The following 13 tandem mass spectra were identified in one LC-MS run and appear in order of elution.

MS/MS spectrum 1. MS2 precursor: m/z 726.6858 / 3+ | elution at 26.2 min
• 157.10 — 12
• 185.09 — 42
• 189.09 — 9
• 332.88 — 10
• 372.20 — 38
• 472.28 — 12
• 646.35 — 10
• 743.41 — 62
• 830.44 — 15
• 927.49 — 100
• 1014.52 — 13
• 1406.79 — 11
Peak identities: y4 (472.28) | y6 +SS (646.35) | y7 +P (743.41) | y7++ (372.20) | y8 +S (830.44) | y9 +P (927.49) | y10 +S (1014.52) | b2 +TS (189.09) | internal-SP-CO (157.10) | internal-SP (185.09)
Candidate peptides: {"TSPSPTGPNPNNSPSPSSPISR": "90%"}

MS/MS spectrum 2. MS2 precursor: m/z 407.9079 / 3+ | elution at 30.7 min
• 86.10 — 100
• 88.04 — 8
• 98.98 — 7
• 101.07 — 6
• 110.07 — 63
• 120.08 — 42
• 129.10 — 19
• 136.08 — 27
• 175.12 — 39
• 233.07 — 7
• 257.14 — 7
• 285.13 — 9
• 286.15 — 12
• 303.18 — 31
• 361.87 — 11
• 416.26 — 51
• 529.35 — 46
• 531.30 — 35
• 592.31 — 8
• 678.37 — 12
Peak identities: y1 +R (175.12) | y2 +Q (303.18) | y3 +L (416.26) | y4 +L (529.35) | b5 (592.31) | y2-NH3 (286.15) | imm L/I (86.10) | imm Q (101.07) | imm H (110.07)
Candidate peptides: {"NLHNLTLLQR": "99%"}

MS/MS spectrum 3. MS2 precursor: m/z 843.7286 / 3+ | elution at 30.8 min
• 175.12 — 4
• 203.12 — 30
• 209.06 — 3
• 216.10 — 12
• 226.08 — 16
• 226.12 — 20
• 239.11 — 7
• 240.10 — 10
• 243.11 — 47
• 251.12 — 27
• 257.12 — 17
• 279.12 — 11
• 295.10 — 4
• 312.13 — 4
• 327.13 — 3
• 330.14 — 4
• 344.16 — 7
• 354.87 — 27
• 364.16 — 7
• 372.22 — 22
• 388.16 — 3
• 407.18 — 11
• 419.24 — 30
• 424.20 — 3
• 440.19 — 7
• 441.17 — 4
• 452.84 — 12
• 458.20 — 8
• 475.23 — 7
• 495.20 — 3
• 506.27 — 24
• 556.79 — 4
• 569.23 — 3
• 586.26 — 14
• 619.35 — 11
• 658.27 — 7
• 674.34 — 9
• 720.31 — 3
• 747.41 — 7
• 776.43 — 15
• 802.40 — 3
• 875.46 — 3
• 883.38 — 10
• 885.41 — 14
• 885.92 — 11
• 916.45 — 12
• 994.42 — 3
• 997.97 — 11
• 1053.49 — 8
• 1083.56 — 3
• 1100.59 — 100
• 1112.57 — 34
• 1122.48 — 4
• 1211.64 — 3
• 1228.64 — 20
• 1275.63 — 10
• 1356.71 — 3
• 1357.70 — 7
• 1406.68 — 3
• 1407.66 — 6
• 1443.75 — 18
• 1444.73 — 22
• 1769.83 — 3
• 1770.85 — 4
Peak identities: y3 +PQK (372.22) | y6 +SNT (674.34) | y7 +Q (802.40) | y8 +N (916.45) | y10 +PV (1112.57) | y10++ (556.79) | y11 +Y (1275.63) | y12 +M (1406.68) | y15 +PEH (1769.83) | y15++ (885.41) | y17++ +PQ (997.97) | b2 +FM (279.12) | b3 +Q (407.18) | y18-NH3++ (1053.49) | a2 (251.12) | internal-NQS-H2O (312.13) | internal-NQS (330.14) | internal-PEH (364.16) | internal-MQQ (388.16) | internal-PEHM (495.20) | internal-PEHMY (658.27) | internal-PQPEHM (720.31)
Candidate peptides: {"FMQQPQPEHMYPVNQSNTPQK": "99%"}

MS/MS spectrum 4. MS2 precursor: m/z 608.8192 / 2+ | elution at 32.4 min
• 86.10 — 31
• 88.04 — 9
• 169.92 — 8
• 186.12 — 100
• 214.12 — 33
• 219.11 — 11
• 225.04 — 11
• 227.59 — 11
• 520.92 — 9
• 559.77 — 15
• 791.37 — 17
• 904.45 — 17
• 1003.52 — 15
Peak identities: y6 (791.37) | y7 +I (904.45) | y8 +V (1003.52) | b2 +NV (214.12) | a2 (186.12) | imm L/I (86.10)
Candidate peptides: {"NVVINEQSWK": "90%"}

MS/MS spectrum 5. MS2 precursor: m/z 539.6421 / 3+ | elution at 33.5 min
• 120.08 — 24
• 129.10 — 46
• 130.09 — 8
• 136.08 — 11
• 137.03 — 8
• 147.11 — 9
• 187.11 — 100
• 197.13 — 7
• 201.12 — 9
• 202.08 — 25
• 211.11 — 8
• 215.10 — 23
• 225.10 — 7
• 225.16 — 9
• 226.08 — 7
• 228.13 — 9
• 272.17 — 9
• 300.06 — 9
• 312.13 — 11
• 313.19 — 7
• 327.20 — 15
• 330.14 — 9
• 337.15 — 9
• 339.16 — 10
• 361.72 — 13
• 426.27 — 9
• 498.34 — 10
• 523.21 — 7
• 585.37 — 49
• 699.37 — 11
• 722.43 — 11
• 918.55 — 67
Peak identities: y2 +PR (272.17) | y4 +II (498.34) | y5 +S (585.37) | y6 +H (722.43) | y6++ (361.72) | y8 +PV (918.55) | b2 +DV (215.10) | b6 (699.37) | a2 (187.11) | internal-PV (197.13) | internal-SI (201.12) | internal-HS (225.10)
Candidate peptides: {"DVENKIPVHSIIPR": "90%"}

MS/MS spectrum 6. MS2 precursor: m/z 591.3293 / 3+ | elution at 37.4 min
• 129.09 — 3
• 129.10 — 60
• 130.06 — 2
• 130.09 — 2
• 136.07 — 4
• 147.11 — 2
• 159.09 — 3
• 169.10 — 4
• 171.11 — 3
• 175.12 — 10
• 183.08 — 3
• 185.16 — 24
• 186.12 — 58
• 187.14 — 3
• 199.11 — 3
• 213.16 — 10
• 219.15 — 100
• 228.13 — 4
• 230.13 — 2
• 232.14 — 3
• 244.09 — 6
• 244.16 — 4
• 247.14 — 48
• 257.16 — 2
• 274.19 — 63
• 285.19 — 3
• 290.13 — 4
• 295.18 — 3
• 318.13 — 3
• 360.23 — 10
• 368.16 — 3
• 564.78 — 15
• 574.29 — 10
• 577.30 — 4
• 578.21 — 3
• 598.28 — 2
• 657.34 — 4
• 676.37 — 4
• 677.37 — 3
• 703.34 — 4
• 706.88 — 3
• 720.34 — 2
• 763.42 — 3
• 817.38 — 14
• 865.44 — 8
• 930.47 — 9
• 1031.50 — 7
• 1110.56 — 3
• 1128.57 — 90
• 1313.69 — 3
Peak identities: y1 +R (175.12) | y2 +V (274.19) | y5 +NAD (574.29) | y6 +E (703.34) | y7 +N (817.38) | y8 +L (930.47) | y9 +T (1031.50) | y10 +P (1128.57) | y10++ (564.78) | y12 +GK (1313.69) | y12++ (657.34) | y13++ +V (706.88) | y14++ +L (763.42) | b2 +FV (247.14) | b3 +L (360.23) | y2-NH3 (257.16) | y10-H2O (1110.56) | a2 (219.15) | internal-PT-CO (171.11) | internal-VL-CO (185.16) | internal-GK (186.12) | internal-PT (199.11) | internal-VL (213.16) | internal-LN (228.13) | internal-NE (244.09) | internal-VGK (285.19)
Candidate peptides: {"FVLVGKPTLNENADVR": "99%"}

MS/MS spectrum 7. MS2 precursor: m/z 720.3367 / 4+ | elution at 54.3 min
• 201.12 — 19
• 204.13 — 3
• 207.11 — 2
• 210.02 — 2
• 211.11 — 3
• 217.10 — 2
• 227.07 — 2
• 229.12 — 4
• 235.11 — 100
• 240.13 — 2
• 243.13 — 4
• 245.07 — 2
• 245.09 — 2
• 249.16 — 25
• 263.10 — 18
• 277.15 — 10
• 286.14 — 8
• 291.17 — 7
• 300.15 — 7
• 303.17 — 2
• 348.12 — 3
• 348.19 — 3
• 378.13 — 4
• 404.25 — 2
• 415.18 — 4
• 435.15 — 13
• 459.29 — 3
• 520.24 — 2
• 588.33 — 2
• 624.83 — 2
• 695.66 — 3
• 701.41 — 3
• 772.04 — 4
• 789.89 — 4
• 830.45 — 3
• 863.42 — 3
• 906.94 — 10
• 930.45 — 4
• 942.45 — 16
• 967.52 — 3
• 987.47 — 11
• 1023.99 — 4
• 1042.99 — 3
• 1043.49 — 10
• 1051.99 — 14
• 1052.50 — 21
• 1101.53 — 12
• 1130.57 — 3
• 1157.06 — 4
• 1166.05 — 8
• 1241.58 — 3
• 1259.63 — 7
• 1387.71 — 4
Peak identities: y4 (459.29) | y5 +E (588.33) | y6 +I (701.41) | y7 +E (830.45) | y8 +H (967.52) | y9 +Y (1130.57) | y10 +E (1259.63) | y11 +K (1387.71) | y16++ (987.47) | y17++ +E (1051.99) | y18++ +V (1101.53) | y19++ +E (1166.05) | b2 +DF (263.10) | b3 +D (378.13) | b4 +G (435.15) | y17-H2O++ (1042.99) | y17-NH3++ (1043.49) | y19-H2O++ (1157.06) | b2-H2O (245.09) | a2 (235.11) | internal-EV-CO (201.12) | internal-EV-H2O (211.11) | internal-ED-H2O (227.07) | internal-EV (229.12) | internal-IE (243.13) | internal-ED (245.07) | internal-DGI (286.14) | internal-GIE (300.15)
Candidate peptides: {"DFDGIEVEDEENVKEYHEIEQAIK": "99%"}

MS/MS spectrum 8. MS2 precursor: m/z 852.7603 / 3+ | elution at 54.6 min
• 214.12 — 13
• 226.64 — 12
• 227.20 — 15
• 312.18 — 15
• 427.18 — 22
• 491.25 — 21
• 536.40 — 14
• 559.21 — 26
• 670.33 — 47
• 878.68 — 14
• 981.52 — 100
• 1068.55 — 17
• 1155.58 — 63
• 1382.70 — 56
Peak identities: y2 +HR (312.18) | y5 +TQE (670.33) | y8 +PTL (981.52) | y8++ (491.25) | y9 +S (1068.55) | y10 +S (1155.58) | y12 +NL (1382.70) | b4-NH3 (427.18) | internal-VN (214.12)
Candidate peptides: {"QSLDLNFQEVNLSSPTLTQEHR": "90%"}

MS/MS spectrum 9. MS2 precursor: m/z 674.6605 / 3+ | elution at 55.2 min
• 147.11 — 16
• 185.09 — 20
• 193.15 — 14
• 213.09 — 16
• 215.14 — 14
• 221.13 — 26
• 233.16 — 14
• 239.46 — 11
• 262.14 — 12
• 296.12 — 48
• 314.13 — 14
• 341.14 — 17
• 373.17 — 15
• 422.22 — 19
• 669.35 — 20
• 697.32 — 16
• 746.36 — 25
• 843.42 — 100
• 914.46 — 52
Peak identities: y1 +K (147.11) | y2 +D (262.14) | y7 (746.36) | y8 +P (843.42) | y8++ (422.22) | y9 +A (914.46) | b2 +DP (213.09) | b3 +T (314.13) | y3-NH3 (373.17) | b3-H2O (296.12) | a2 (185.09) | internal-PAGD (341.14)
Candidate peptides: {"DPTFFLSHYAPAGDIQDK": "90%"}

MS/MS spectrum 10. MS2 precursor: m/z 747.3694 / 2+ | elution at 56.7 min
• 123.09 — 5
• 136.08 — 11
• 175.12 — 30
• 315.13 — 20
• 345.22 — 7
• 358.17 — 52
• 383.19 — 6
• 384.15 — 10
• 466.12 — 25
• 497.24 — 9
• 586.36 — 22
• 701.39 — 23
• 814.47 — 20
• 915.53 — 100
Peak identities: y1 +R (175.12) | y6 (701.39) | y7 +L (814.47) | y8 +T (915.53) | imm Y (136.08)
Candidate peptides: {"[Acetyl]-M[Oxidation]PEYTLLADNIR": "90%"}

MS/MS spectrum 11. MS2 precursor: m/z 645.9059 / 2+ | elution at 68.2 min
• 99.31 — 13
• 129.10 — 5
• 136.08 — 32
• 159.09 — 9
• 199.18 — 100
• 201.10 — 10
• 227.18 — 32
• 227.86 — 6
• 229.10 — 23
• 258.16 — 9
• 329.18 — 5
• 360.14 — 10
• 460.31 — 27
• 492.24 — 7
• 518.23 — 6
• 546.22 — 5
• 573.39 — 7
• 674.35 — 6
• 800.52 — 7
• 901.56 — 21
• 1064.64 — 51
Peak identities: y4 (460.31) | y5 +I (573.39) | y7 +NL (800.52) | y8 +T (901.56) | y9 +Y (1064.64) | b2 +II (227.18) | y1-H2O (129.10) | a2 (199.18) | internal-TNL (329.18) | internal-IYTN (492.24) | imm Y (136.08)
Candidate peptides: {"IIYTNLISLLK": "99%"}

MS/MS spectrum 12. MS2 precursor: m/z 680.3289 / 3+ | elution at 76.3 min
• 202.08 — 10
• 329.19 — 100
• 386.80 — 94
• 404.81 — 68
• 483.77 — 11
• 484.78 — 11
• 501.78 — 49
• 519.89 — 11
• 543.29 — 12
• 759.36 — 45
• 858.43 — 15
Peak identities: y3 +PGR (329.19) | y5 +VD (543.29) | y7 +SE (759.36) | y8 +V (858.43) | b2 +SN (202.08)
Candidate peptides: {"SNTLFDDIFQVSEVDPGR": "90%"}

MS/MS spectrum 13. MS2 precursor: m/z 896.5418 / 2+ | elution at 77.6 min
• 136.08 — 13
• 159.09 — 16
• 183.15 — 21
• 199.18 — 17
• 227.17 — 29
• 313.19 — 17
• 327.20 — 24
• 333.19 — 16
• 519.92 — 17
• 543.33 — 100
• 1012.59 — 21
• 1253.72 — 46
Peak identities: y2 +WK (333.19) | y4 +PI (543.33) | y8 (1012.59) | y10 +LQ (1253.72) | b2 +IL (227.17) | a2 (199.18) | internal-VNV (313.19) | internal-LVN (327.20) | imm W (159.09)
Candidate peptides: {"ILVNVLQNELLPIWK": "90%"}

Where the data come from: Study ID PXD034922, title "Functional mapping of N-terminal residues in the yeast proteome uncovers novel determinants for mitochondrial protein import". The sample was obtained from Saccharomyces cerevisiae. The study tests whether N-terminal acetyltransferases NatA, NatB and NatC bind translating ribosomes that make specific sets of proteins, especially mitochondrial precursors for NatC. Protein A-tagged catalytic subunits (Ard1p, Nat3p, Mak3p) were immunoprecipitated by selective translating ribosome affinity purification, with an untagged strain as control. Co-purified proteins were identified by label-free LC-MS/MS in two independent experiments. IgG affinity purification of protein A-tagged NAT subunits with ribosomes; overnight trypsin digestion; nanoLC C18 50 cm column, 98 min gradient; Q Exactive Plus, positive mode, Top20 data-dependent HCD. Experimental condition: strain: BY4741; material: cells; genotype: ARD1-protein A tagged; treatment: bait Ard1p (NatA); extract: IgG affinity purification of translating ribosomes (sel-TRAP). The proteins were cleaved with trypsin. Peptide fragmentation: HCD.